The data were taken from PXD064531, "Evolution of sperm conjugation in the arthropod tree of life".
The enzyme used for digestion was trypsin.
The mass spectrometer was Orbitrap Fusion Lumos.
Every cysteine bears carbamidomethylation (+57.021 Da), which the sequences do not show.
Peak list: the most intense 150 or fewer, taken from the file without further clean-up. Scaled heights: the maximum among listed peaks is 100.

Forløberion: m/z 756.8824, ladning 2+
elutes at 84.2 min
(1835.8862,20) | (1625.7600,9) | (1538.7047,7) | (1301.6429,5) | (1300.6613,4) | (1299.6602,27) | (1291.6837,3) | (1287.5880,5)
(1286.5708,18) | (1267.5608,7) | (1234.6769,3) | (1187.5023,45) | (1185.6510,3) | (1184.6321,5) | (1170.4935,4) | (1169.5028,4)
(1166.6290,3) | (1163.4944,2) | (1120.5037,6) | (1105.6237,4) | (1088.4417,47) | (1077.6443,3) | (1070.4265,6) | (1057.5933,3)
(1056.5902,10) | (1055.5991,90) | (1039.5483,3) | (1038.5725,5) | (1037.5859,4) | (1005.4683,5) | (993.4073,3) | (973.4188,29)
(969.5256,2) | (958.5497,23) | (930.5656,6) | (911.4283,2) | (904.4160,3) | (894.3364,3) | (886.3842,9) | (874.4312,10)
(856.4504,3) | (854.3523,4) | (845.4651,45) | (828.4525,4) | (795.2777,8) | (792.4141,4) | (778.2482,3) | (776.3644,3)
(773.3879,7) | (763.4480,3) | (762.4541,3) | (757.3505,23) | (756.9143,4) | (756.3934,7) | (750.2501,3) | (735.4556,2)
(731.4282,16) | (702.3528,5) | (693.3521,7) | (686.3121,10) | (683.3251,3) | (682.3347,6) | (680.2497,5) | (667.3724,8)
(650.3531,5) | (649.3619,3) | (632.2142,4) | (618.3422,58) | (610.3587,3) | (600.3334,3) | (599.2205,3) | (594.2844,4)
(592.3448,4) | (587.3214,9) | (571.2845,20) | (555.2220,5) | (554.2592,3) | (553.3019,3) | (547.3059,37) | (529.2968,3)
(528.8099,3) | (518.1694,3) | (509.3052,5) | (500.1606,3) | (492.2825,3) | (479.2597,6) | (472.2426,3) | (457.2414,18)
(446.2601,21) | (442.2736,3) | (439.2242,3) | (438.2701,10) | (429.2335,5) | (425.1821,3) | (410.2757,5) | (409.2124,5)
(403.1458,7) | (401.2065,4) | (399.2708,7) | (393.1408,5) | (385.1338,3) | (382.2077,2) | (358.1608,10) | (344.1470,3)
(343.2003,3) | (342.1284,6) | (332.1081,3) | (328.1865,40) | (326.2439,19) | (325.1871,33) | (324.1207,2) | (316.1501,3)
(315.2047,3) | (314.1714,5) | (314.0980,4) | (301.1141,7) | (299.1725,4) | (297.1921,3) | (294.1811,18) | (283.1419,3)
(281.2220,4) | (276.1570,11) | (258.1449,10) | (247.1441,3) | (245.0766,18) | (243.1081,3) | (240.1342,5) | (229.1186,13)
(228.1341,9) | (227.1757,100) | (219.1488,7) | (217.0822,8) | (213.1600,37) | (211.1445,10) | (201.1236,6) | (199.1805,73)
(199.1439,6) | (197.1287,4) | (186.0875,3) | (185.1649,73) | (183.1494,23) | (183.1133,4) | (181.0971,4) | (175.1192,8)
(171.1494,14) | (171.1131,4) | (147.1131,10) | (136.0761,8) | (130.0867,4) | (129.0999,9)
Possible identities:
  LLVVDSEADNYFK (very strong)
Modified residues: none; Formula: C69H105N15O23; Calculated mass: 1511.7508 Da; Error: -0.3 ppm; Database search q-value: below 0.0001; Neutral mass: 1511.750 Da
Marked peaks:
m/z 129.0999: y1-H2O
m/z 130.0867: y1-NH3
m/z 136.0761: Imm-Y
m/z 147.1131: y1
m/z 199.1805: a2
m/z 227.1757: b2
m/z 294.1811: y2
m/z 301.1141: int. ADN
m/z 314.0980: int. DSE-H2O
m/z 314.1714: int. VVD
m/z 326.2439: b3
m/z 332.1081: int. DSE
m/z 393.1408: int. DNY
m/z 403.1458: int. DSEA
m/z 425.1821: int. NYF
m/z 457.2414: y3
m/z 554.2592: y4-NH3
m/z 571.2845: y4
m/z 686.3121: y5
m/z 886.3842: y7
m/z 973.4188: y8
m/z 1070.4265: y9-H2O
m/z 1088.4417: y9
m/z 1169.5028: y10-H2O
m/z 1187.5023: y10
m/z 1286.5708: y11
Likely interfering peptide: VLDEPINIATGIEK/2 at m/z 756.42, with b2 213.1600, b3 328.1865, y4 446.2601, y5 547.3059, y6 618.3422, y7 731.4282, y8 845.4651, y9 958.5497, y10 1055.5991